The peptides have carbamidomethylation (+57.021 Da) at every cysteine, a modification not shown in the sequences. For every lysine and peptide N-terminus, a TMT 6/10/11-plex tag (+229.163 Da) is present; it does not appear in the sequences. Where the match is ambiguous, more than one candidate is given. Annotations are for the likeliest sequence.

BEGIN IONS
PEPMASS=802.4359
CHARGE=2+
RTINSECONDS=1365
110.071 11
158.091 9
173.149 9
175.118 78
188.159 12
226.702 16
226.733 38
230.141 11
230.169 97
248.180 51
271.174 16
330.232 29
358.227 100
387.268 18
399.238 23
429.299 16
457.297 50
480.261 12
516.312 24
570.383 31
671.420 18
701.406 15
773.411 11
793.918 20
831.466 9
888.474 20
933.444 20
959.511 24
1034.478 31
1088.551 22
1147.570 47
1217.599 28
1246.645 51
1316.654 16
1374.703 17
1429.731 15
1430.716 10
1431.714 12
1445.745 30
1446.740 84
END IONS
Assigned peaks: 175.118: y1 +R, 387.268: y3 +VI, 516.312: y4 +E, 773.411: y7 +GAE, 933.444: y8 +C, 1034.478: y9 +T, 1147.570: y10 +L, 1246.645: y11 +V, 358.227: b1 +Q, 457.297: b2 +V, 570.383: b3 +L, 671.420: b4 +T, 831.466: b5 +C, 888.474: b6 +G, 959.511: b7 +A, 1088.551: b8 +E, 1217.599: b9 +E, 1316.654: b10 +V, 1429.731: b11 +I, 158.091: y1-NH3, 271.174: y2-NH3, 330.232: a1, 429.299: a2, 793.918: precursor-NH3++, 230.169: cleaved tag, 1430.716: b11 iso1, 1431.714: b11 iso2
Sequence: QVLTCGAEEVIR (0.99)
Modifications: only the fixed ones
Elemental formula: C65[13C]4H119N18[15N]O22S
Precursor mass error: -1.9 ppm
Explained intensity: 71%
Backbone bonds with an ion: 11 of 11
Observed mass: 1602.857 Da
Order not shown by the fragments: none

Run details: The sample comes from Arabidopsis thaliana. Conditions of this sample: material: whole seedlings. The peptides result from digestion with trypsin. The mass spectrometer used was Q Exactive, with HCD as the fragmentation method.